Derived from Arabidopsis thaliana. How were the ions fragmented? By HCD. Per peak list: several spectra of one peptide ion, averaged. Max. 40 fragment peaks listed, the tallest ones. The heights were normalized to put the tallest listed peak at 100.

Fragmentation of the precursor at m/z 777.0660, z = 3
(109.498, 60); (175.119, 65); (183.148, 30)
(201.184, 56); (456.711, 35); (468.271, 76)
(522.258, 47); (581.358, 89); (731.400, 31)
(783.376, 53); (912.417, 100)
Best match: (itraq8)-GC(cam)FNELISLMESGLGLER
Match probability: 90%
Mods: an iTRAQ 8-plex tag on the N-terminus and carbamidomethylation on C2; Molecular formula: C93[13C]7H165N26[15N]O32S2; Intensity explained: 46%; Bonds covered: 5 of 17; Order taken from the database: G1-C2, F3-N4, L6-E11, S12-E17
What each peak is: b5 at 912.42, y1 at 175.12, b4 at 783.38, b2 at 522.26, y7 at 731.40